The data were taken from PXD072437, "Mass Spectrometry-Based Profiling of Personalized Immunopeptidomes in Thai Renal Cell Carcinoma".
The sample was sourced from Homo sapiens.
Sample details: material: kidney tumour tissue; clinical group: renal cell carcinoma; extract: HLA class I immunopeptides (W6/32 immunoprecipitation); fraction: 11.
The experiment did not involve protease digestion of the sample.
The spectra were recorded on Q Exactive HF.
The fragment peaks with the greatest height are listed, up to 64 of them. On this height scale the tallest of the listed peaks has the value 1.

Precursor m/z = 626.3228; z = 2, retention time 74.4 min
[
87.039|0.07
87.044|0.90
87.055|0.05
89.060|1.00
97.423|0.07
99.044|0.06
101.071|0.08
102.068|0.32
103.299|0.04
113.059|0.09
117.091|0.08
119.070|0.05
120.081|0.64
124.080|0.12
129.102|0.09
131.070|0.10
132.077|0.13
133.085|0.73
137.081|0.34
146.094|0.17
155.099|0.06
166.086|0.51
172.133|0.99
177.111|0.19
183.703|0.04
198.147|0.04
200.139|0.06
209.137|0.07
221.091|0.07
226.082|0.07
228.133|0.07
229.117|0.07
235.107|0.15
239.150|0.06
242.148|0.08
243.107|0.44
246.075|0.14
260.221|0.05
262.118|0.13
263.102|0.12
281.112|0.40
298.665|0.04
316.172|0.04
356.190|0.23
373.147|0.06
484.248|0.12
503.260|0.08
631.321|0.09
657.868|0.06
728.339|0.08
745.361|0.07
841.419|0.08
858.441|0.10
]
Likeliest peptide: NQIQFNLLDF
Certainty: secure, 99%
Mods: none | Formula: C58H86N14O17 | Precursor mass error: +1.2 ppm | Intensity explained: 32% | Bonds covered: 8 of 9 | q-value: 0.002 | Protein: Cilia- and flagella-associated protein 20 (CFAP20, Q9Y6A4) | Precursor neutral mass: 1250.631 Da | Residues whose order the peaks leave open: N1-Q2
What each peak is: 120.081: immonium F | 166.086: y(1) | 243.107: b(2) | 281.112: y(2) | 356.190: b(3) | 263.102: y(2)-H2O | 484.248: b(4) | 858.441: b(7) | 631.321: b(5) | 841.419: b(7)-NH3 | 503.260: internal-IQFN | 728.339: b(6)-NH3 | 101.071: immonium Q | 745.361: b(6) | 226.082: b(2)-NH3 | 87.055: a(1)